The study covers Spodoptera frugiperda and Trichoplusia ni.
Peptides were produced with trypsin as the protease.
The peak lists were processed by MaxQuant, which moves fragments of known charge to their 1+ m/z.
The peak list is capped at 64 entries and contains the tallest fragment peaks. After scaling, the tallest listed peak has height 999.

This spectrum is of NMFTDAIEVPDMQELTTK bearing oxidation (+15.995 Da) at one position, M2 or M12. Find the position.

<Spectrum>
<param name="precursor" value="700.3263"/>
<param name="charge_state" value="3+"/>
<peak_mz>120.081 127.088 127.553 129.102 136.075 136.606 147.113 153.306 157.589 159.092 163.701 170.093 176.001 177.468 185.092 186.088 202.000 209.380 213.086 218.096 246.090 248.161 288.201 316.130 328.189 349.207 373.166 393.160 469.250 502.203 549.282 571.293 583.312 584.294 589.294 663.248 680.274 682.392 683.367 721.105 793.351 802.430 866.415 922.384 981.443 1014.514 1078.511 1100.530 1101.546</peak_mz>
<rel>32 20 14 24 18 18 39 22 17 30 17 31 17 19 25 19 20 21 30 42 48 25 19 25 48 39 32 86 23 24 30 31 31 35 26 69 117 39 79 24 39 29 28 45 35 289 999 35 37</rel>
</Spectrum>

The peptide is NMFTDAIEVPDM[+15.9949]QELTTK; the site is M12. Judged by b3 at 393.160, b6 at 680.274 and y9 at 1078.511, the fit is to M12 and not to M2.

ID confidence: 0.99
Assignments:
  1078.511 y9
  1014.514 y9-CH4SO
  680.274 b6
  393.160 b3
  663.248 b6-NH3
  246.090 b2
  922.384 b8
  218.096 a2
  147.113 y1
  793.351 b7
  349.207 y3
  1100.530 b10-H2O
  981.443 y8
  120.081 imm F
  213.086 int. PD
  802.430 y7-CH4SO
  866.415 y7
  589.294 y10++
  248.161 y2
  185.092 int. PD-CO
  129.102 y1-H2O